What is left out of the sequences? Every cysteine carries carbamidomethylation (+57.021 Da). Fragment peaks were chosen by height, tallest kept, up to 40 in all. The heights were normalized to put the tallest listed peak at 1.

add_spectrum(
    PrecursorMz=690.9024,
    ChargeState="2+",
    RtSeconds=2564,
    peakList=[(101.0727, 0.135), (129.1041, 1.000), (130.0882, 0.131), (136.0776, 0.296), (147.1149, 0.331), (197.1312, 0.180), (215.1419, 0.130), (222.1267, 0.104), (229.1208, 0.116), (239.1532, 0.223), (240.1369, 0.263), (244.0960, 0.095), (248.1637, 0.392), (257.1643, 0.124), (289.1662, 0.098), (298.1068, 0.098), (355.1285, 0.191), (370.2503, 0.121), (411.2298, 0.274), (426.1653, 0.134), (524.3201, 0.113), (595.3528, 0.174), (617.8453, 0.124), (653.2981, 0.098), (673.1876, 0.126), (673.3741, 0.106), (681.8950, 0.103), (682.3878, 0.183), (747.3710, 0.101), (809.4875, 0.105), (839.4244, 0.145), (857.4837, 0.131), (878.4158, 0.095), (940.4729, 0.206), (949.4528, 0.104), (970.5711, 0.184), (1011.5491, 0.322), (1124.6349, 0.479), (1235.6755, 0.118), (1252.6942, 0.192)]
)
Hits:
1. KQLSDTIALYTK, probability 99%
Modified residues: none; Calculated mass: 1379.7660 Da; Error: +17.5 ppm; Intensity explained: 76%; Protein: Uncharacterized protein (RAK27_03275, A0AAW9JSW1); Taxon: Carnobacterium maltaromaticum; Neutral mass: 1379.790 Da
What each peak is:
101.07 → imm Q
129.10 → y1-18
130.09 → y1-17
136.08 → imm Y
147.11 → y1
197.13 → internal TI-18
215.14 → internal TI
239.15 → b2-18
240.14 → b2-17
248.16 → y2
257.16 → b2
370.25 → b3
411.23 → y3
524.32 → y4
595.35 → y5
617.85 → b11^2+
681.90 → prec-18^2+
682.39 → prec-17^2+
809.49 → y7
857.48 → b8
970.57 → b9
1011.55 → y9
1124.63 → y10
1235.68 → y11-17
1252.69 → y11

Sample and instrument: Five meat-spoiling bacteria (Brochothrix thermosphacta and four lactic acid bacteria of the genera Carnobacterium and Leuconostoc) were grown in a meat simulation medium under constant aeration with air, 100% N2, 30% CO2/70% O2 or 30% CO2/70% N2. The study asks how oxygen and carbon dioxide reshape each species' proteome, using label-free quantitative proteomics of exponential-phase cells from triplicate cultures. Digested with trypsin. Tandem mass spectra were obtained on Q Exactive HF-X by means of HCD fragmentation.